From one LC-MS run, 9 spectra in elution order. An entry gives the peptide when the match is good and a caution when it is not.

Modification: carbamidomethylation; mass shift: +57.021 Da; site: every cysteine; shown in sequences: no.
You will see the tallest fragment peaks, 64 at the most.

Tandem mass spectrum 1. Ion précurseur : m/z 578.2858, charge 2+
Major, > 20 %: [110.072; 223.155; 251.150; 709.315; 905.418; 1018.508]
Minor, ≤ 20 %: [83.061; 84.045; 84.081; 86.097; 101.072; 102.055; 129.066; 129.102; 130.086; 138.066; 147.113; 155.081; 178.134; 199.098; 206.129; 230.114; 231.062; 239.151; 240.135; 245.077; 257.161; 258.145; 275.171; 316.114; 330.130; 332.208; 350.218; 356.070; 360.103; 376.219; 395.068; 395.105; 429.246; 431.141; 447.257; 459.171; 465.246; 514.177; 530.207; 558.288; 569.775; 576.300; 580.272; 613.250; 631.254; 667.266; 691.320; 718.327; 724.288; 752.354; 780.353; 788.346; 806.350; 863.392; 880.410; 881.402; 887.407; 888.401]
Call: HIVDDEATQK 99%
Elemental formula: C48H78N14O19 | Cleavages seen: 9 of 9
Peaks accounted for:
a2: 223.155
immonium H: 110.072
y8: 905.418
b2: 251.150
y9: 1018.508
b6: 709.315
y7: 806.350
y2-NH3: 258.145
b3-H2O: 332.208
y1-H2O: 129.102
b7: 780.353
y3: 376.219
y1: 147.113
b5: 580.272
y2-H2O: 257.161
immonium K-NH3: 84.081
y1-NH3: 130.086
y8-NH3: 888.401
y4: 447.257
b8-H2O: 863.392
y6: 691.320
immonium E-H2O: 84.045
internal DDEA: 431.141
y2: 275.171
immonium L/I: 86.097
y5: 576.300
internal TQ: 230.114
b3: 350.218
immonium Q: 101.072
b4: 465.246
y8-H2O: 887.407
internal DEA: 316.114
internal VDDE: 459.171
immonium E: 102.055
y4-H2O: 429.246
b8: 881.402
internal DDE: 360.103
a7: 752.354
internal VDD: 330.130
y5-H2O: 558.288
internal DE: 245.077
y7-H2O: 788.346
internal DD: 231.062
p-NH3^2+: 569.775

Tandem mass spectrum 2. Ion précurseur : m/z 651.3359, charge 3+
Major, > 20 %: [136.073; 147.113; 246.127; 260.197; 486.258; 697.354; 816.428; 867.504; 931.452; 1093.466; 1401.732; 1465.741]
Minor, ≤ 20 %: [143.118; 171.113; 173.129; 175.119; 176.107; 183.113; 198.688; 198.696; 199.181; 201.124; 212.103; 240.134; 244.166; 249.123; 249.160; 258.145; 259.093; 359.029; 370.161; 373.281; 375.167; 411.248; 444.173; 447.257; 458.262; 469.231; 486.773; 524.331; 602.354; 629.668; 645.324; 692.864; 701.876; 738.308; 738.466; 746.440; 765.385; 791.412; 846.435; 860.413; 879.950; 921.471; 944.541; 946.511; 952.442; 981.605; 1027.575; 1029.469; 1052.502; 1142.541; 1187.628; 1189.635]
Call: KEEVPNYM(ox)KDVNDLLK with an M+1 precursor 99%
Elemental formula: C85H139N21O29S | Cleavages seen: 9 of 15
Peaks accounted for:
immonium Y: 136.073
y12-CH4SO: 1401.732
y12: 1465.741
y1: 147.113
b4: 486.258
b6: 697.354
y2: 260.197
y8: 944.541
b2-H2O: 240.134
y9-CH4SO: 1027.575
internal PNY: 375.167
y3: 373.281
b2: 258.145
a4: 458.262
internal DVND: 444.173
b4-NH3: 469.231
b3-NH3: 370.161
y5: 602.354
b7: 860.413
p-NH3^3+: 645.324
p-CH4SO^3+: 629.668

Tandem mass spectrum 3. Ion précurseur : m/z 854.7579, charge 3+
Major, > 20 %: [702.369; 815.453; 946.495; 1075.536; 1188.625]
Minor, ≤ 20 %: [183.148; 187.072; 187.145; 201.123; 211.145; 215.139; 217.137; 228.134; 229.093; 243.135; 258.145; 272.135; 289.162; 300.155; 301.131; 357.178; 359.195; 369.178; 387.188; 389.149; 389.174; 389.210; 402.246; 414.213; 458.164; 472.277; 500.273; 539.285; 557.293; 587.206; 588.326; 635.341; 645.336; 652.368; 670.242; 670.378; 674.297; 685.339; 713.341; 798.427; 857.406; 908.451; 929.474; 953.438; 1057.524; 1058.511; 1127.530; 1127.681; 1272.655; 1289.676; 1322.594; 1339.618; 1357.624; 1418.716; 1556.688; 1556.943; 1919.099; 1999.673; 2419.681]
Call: SLGEIGINNNDETIEM(ox)INWINR with an M+1 precursor 90%
Elemental formula: C108H173N31O39S | Cleavages seen: 13 of 21
Peaks accounted for:
y5: 702.369
y6: 815.453
y4: 588.326
y3: 402.246
y2: 289.162
b4: 387.188
b13-H2O: 1339.618
b2: 201.123
y5-NH3: 685.339
b6-H2O: 539.285
b13: 1357.624
b7: 670.378
b5: 500.273
b3: 258.145
internal EI: 243.135
internal TI: 215.139
internal NNND: 458.164
internal GE: 187.072
internal TI-CO: 187.145
b4-H2O: 369.178
internal NN: 229.093
y2-NH3: 272.135
internal LGE: 300.155
y6-NH3: 798.427
internal GEIG: 357.178
b6: 557.293
a5: 472.277
a4: 359.195
internal INW: 414.213
b11: 1127.530
b7-H2O: 652.368
internal NW: 301.131
internal IN: 228.134

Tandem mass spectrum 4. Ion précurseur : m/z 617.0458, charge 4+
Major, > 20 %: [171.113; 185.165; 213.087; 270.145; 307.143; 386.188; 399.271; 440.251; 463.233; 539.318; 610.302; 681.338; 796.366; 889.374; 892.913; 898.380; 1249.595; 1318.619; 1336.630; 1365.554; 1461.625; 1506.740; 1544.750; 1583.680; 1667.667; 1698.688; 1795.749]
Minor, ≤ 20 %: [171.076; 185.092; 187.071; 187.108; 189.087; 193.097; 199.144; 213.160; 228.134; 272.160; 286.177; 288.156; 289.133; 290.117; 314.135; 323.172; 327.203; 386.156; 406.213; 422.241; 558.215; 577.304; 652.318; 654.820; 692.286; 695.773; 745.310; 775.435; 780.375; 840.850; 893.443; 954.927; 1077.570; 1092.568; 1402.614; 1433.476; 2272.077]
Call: GLTSVVIPDTVESIGYDAFGVCK, carrying a calcium ion in place of two protons (+37.947 Da) at an undetermined site 90%
Peaks accounted for:
y2: 307.143
y16^2+: 898.380
y4: 463.233
y5: 610.302
y6: 681.338
b13-H2O: 1318.619
b12: 1249.595
b13: 1336.630
y16-H2O^2+: 889.374
b15: 1506.740
b6-H2O: 539.318
b2: 171.113
y16: 1795.749
internal TSV-H2O: 270.145
internal VI-CO: 185.165
b5-H2O: 440.251
y14: 1583.680
y15: 1698.688
y7: 796.366
internal PD: 213.087
y12-H2O: 1365.554
y2-H2O: 289.133
internal TSV: 288.156
internal VI: 213.160
y12^2+: 692.286
internal VV: 199.144
y17^2+: 954.927
b3: 272.160
internal DA: 187.071
internal SVV: 286.177
internal SV: 187.108
internal TS: 189.087
internal PDT: 314.135
y3: 406.213
y2-NH3: 290.117
internal TS-H2O: 171.076
y15-H2O^2+: 840.850
internal PD-CO: 185.092

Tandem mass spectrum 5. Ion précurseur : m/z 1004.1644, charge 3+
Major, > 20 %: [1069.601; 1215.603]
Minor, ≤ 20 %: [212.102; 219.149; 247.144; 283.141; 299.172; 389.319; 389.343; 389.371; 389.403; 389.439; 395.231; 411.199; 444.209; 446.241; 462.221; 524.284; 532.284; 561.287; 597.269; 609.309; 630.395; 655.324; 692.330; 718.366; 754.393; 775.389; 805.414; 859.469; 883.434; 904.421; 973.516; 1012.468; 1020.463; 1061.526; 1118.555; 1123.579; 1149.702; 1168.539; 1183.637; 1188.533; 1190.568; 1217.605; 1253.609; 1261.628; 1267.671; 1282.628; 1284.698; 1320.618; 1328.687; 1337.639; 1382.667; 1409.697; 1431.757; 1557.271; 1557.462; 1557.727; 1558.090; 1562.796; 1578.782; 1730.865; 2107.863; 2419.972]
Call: VFISDESGNALGFYYLP(ox)GGAQLMVEEGK with an M+3 precursor 85%; else another sequence or form 15%
Elemental formula: C136H203N31O44S | Cleavages seen: 10 of 27
Peaks accounted for:
b12: 1190.568
y11: 1118.555
y6: 692.330
b10: 1020.463
b2: 247.144
y10: 1061.526
b13-NH3: 1320.618
y7: 805.414
a2: 219.149
b13: 1337.639
y4: 462.221
y4-H2O: 444.209
y5: 561.287

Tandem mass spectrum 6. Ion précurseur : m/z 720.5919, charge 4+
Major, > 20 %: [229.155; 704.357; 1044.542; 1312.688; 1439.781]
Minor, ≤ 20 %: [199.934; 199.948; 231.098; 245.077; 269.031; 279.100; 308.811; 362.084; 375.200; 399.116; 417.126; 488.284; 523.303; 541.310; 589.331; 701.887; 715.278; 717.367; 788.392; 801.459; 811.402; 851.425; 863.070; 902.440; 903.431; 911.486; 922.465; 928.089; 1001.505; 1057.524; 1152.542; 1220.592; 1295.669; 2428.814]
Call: FSTIHALTEGYYDEVTEAFDTIAER with an M+1 precursor 90%
Elemental formula: C129H188N30O45 | Cleavages seen: 9 of 24
Peaks accounted for:
y6: 704.357
y7: 851.425
y5: 589.331
y3: 375.200
b10: 1057.524
b11: 1220.592
y10: 1152.542
y8: 922.465
y4: 488.284

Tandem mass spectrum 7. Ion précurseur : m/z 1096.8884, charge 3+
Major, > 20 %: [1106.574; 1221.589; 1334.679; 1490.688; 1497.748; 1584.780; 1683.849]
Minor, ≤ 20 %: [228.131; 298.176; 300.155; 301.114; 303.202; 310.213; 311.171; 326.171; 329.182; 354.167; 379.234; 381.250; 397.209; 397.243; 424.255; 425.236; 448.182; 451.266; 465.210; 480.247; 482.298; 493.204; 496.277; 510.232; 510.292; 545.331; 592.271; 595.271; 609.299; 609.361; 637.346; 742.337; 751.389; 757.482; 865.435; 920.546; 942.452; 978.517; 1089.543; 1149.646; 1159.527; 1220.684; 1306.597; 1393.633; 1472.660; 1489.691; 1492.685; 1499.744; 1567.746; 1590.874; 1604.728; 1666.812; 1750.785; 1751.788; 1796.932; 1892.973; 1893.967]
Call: AVN(-nh3)GANVTCTIASDNVQGAELATQYLVELVGK 20%; else AVNGAN(-nh3)VTCTIASDNVQGAELATQYLVELVGK 20%; else another sequence or form 60%
Peaks accounted for (top candidate):
y10: 1149.646
y5: 545.331
b6-NH3: 493.204
y8: 920.546
y11: 1220.684
y3: 303.202
b7: 609.299
y15: 1590.874
b6: 510.232
y7: 757.482
b7-NH3: 592.271

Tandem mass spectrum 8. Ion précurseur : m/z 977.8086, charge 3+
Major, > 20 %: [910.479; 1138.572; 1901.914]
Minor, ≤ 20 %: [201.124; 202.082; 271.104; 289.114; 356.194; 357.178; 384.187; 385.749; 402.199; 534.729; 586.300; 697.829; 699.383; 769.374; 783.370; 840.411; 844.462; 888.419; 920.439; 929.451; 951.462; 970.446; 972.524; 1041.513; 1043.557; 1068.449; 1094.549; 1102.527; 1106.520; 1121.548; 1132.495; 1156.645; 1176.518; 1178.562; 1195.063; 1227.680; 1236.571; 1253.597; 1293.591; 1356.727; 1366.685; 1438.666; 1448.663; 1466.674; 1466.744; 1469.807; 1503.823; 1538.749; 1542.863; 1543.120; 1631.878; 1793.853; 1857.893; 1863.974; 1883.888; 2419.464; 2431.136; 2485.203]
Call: SNSLDDLVSDPSTLVLDPMPNLYFTR, carrying a sodium ion in place of a proton (+21.982 Da) at an undetermined site 40%; else another sequence or form 60%
Peaks accounted for:
y9: 1138.572
y7: 910.479
y10: 1253.597
a14: 1438.666
b17: 1793.853
b3: 289.114
b3-H2O: 271.104
y11: 1366.685
b2: 202.082
b10: 1068.449
b4-H2O: 384.187
b14: 1466.674
b4: 402.199
y4: 586.300
b14-H2O: 1448.663
y9-NH3: 1121.548
y8: 1041.513
internal SL: 201.124
y5: 699.383
y10-NH3: 1236.571
y16: 1863.974

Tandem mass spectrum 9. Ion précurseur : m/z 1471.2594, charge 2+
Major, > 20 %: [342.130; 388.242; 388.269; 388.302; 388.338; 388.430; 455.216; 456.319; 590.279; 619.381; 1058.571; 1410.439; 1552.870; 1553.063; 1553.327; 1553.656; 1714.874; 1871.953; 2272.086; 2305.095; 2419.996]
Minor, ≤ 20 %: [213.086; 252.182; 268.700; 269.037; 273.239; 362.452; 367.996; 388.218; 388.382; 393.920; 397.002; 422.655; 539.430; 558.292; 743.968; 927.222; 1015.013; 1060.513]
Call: GTPDEILQTLASGTAALQDFGAYYPLVK with an M+2 precursor 60%; else another sequence or form 40%
Peaks accounted for:
y4: 456.319
y18: 1871.953
y5: 619.381

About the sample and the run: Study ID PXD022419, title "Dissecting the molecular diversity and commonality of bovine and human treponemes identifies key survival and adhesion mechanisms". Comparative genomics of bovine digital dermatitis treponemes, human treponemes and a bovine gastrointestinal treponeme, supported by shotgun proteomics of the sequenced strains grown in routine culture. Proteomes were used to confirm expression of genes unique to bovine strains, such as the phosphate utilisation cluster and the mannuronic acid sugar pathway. Sample details: organism: Treponema phagedenis; material: cell pellet. Proteins were digested with trypsin. Instrument | Q Exactive.